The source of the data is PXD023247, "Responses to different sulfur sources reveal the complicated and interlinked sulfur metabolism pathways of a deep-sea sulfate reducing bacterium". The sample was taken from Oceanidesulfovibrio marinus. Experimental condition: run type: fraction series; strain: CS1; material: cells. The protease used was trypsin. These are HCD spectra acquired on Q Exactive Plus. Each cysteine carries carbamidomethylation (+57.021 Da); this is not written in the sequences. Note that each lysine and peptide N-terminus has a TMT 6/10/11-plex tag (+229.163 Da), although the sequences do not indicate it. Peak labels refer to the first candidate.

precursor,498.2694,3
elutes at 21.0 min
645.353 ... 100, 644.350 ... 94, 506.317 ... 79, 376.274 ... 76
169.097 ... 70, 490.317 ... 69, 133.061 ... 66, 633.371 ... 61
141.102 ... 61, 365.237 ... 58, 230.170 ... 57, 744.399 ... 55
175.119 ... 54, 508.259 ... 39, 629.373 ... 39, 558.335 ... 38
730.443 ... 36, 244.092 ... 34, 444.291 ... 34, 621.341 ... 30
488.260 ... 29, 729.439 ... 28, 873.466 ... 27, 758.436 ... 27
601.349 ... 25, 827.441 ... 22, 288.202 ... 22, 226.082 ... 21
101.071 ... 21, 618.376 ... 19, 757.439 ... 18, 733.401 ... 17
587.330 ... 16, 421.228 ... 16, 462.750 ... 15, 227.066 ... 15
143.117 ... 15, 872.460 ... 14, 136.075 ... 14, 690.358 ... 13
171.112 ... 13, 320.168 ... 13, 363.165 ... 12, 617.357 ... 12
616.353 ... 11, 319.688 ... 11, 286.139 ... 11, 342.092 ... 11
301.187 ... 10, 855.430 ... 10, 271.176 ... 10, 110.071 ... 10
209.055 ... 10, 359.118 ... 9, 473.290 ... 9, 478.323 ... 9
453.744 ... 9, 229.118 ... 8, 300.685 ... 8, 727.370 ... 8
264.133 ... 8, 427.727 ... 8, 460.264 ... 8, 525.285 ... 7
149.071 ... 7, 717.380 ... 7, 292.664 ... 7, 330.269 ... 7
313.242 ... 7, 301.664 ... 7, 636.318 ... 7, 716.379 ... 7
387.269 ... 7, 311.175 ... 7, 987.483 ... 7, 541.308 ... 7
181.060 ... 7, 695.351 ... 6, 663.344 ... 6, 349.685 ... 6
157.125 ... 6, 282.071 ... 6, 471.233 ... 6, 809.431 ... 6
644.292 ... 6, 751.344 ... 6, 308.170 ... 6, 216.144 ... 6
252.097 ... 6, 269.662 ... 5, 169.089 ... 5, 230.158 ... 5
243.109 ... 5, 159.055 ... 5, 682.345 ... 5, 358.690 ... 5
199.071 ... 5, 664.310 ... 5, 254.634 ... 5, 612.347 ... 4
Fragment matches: {"imm(Q)": 101.071, "imm(Y)": 136.075, "y1": 175.119, "whole tag": 230.170, "ANG internal": 243.109, "y2-NH3": 271.176, "y2": 288.202, "DQD internal": 359.118, "y3": 387.269, "y8-H2O++": 427.727, "y4": 444.291, "a2": 478.323, "b2": 506.317, "y5-NH3": 541.308, "y5": 558.335, "y6-NH3": 612.347, "b3": 621.341, "y6": 629.373, "y7-NH3": 727.370, "y7": 744.399, "y8-NH3": 855.430, "y8": 872.460, "y9": 987.483}
Peptide: LYDQDANGVLR
Confidence: 0.99
Modifications: only the fixed ones
Theoretical neutral mass: 1491.7884 Da
Precursor mass error: -1.4 ppm
Explained intensity: 27%
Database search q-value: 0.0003
Protein: Outer membrane homotrimeric porin (DQK91_00960, A0A6P1ZL49)
Residues: 172-182
Species: Oceanidesulfovibrio marinus